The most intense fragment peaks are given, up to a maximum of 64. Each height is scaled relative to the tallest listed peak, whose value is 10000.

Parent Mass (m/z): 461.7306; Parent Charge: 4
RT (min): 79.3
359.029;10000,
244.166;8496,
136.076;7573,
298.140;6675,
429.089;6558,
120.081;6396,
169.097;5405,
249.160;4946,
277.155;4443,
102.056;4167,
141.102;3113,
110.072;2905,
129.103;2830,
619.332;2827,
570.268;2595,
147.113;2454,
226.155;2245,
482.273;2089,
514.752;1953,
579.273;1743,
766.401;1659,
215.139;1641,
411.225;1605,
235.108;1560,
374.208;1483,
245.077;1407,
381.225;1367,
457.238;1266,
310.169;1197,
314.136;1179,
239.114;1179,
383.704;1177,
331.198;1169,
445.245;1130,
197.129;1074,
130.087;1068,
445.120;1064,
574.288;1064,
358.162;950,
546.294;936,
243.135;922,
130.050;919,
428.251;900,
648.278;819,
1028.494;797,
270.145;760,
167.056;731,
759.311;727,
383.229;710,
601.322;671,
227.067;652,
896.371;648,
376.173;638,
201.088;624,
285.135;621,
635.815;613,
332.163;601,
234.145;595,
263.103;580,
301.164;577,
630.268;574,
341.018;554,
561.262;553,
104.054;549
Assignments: 102.056 Imm-E, 110.072 Imm-H, 120.081 Imm-F, 129.103 y1-H2O, 130.087 y1-NH3, 136.076 Imm-Y, 141.102 int. PA-CO, 147.113 y1, 169.097 int. PA, 201.088 int. AE, 215.139 int. EL-CO, 226.155 y2-H2O, 227.067 int. ED-H2O, 235.108 int. DF-CO, 239.114 int. HT, 243.135 int. EL, 244.166 y2, 245.077 int. ED, 249.160 a2, 263.103 int. DF, 277.155 b2, 285.135 int. FH, 298.140 int. PAE, 301.164 y5-H2O²⁺, 310.169 y5²⁺, 332.163 int. YPA, 358.162 int. LED, 374.208 b3, 376.173 int. HTH, 381.225 y3, 383.704 y6²⁺, 411.225 int. PAEL, 445.245 b4, 457.238 y7²⁺, 482.273 y4, 514.752 y8²⁺, 546.294 a5, 570.268 y9-H2O²⁺, 574.288 b5, 579.273 y9²⁺, 601.322 y5-H2O, 619.332 y5, 635.815 y10²⁺, 766.401 y6, 1028.494 y8
Match: IYPAELEDFFHTHPK (prob. 0.99)
Mods: none
Elemental formula: C88H122N20O24
Calculated monoisotopic mass: 1842.8941 Da
Backbone bonds with an ion: 13 of 14
Protein: Medium-chain acyl-CoA ligase ACSF2, mitochondrial (ACSF2, Q96CM8)
Location: 520-534
Observed mass: 1842.893 Da
Residues whose order the peaks leave open: I1-Y2

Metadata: The sample derives from Homo sapiens. The sample: material: bladder tissue; method: LC-MS/MS, Q Exactive HF. Frag. method: HCD.